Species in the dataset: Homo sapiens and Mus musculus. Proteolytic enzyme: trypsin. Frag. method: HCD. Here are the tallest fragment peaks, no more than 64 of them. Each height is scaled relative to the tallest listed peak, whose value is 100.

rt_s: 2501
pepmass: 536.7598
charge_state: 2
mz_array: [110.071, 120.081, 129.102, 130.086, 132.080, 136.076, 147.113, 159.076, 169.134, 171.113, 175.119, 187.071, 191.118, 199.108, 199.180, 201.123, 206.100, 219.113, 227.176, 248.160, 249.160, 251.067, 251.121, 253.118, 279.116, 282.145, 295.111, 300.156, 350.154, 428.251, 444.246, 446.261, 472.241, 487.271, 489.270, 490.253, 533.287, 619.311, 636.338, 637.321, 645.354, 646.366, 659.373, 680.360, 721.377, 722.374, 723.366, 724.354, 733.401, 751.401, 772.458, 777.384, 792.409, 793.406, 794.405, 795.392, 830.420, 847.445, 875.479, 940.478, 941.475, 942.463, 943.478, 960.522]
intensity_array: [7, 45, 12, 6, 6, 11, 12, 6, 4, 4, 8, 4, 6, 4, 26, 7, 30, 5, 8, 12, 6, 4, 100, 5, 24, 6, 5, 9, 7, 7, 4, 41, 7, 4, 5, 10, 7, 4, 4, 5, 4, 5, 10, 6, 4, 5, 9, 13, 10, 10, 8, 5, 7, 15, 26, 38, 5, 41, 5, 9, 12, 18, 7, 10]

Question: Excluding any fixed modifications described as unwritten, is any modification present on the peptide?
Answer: No reportable modification.

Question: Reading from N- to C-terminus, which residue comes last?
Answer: Residue: lysine (K).

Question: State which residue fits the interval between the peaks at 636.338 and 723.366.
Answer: The gap equals 87.028 and corresponds to serine (S), which has a residue mass of 87.032.

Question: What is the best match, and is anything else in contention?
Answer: MFASFIDNK (prob. 0.99)

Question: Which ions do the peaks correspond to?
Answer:
120.081: Imm-F
129.102: y1-H2O
130.086: y1-NH3
147.113: y1
251.121: a2
279.116: b2
350.154: b3
472.241: y4-NH3
489.270: y4
619.311: y5-NH3
636.338: y5
723.366: y6
777.384: y7-NH3
794.405: y7
941.475: y8

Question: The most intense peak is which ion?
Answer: The peak at m/z 251.121 is the ion a2, which here means the first 2 residues (MF), charge 1+, minus CO.